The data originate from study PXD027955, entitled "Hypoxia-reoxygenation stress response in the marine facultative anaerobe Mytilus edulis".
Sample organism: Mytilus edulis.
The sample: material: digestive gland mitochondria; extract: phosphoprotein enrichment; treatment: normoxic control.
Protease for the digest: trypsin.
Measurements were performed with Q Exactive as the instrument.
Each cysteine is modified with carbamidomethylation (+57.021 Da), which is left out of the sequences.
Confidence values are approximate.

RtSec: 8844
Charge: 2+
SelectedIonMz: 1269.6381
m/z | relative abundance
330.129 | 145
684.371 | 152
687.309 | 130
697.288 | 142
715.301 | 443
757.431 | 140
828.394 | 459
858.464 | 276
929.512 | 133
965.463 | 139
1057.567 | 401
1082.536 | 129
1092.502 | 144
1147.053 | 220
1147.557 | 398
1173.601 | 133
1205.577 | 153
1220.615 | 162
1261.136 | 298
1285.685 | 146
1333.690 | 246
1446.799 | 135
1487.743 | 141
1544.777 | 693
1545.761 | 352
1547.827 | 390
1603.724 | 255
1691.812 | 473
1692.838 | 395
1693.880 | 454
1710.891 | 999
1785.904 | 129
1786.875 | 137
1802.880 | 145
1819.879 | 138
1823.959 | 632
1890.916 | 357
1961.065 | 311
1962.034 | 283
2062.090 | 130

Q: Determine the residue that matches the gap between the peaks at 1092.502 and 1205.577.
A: A difference of 113.075 is observed; it matches leucine or isoleucine (L/I), residue mass 113.084.

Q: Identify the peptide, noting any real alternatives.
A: DDVFTHLYTLIVRPDNTYEVK
Posterior probability: 90%

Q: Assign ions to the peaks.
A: b3 330.129, a6 687.309, b6-H2O 697.288, b6 715.301, b7 828.394, y8 965.463, b18^2 1082.536, b9 1092.502, b19^2 1147.053, b19^2 13C 1147.557, b10 1205.577, y10 1220.615, precursor-NH3^2 1261.136, y11 1333.690, y12 1446.799, y13 1547.827, y14-NH3 1693.880, y14 1710.891, b15 1785.904, y15 1823.959, y16 1961.065, y17 2062.090

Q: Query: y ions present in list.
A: y8, y10, y11, y12, y13, y14, y15, y16 and y17.

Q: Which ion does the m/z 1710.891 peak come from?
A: The peak at m/z 1710.891 comes from y14, that is, the last 14 residues (YTLIVRPDNTYEVK), charge 1+.

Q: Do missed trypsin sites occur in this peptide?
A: No site was missed.